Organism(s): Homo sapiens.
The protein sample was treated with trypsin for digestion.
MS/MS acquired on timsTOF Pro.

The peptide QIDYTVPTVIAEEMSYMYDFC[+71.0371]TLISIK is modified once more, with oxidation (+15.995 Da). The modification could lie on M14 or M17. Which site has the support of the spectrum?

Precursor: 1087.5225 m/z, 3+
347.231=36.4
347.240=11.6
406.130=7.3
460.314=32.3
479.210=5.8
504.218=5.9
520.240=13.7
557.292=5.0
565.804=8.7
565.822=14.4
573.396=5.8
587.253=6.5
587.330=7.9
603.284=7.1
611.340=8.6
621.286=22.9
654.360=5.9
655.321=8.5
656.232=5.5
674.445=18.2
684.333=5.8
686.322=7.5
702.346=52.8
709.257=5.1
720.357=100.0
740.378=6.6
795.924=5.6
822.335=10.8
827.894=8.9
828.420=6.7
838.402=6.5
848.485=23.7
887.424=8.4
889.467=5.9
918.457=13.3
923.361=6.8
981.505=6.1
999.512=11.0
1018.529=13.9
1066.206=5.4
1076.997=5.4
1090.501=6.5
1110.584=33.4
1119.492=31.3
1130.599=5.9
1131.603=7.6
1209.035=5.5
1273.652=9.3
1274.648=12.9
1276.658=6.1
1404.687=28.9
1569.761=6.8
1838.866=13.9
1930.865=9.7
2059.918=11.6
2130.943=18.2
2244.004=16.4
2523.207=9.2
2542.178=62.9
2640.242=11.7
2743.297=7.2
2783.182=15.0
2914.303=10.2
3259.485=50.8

Assigned site M14: QIDYTVPTVIAEEM[+15.9949]SYMYDFC[+71.0371]TLISIK. What is seen for y13^2 at 827.894 and y11 at 1404.687 fits M14 and does not fit M17.

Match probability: 98%
Fragment matches: 347.231 -> y3 | 406.130 -> int EEM[+15.9949] | 460.314 -> y4 | 479.210 -> int DYTV | 520.240 -> b4 | 573.396 -> y5 | 603.284 -> b5-H2O | 611.340 -> int PTVIAE | 621.286 -> b5 | 674.445 -> y6 | 702.346 -> b6-H2O | 720.357 -> b6 | 827.894 -> y13^2 | 848.485 -> y7 | 918.457 -> b8 | 999.512 -> b9-H2O | 1110.584 -> y9 | 1130.599 -> b10 | 1131.603 -> b10 M+1 | 1273.652 -> y10 | 1274.648 -> y10 M+1 | 1404.687 -> y11 | 1838.866 -> b16-H2O | 1930.865 -> y15 | 2059.918 -> y16 | 2130.943 -> y17 | 2244.004 -> y18 | 2523.207 -> y21-H2O | 2640.242 -> y22 | 2914.303 -> b24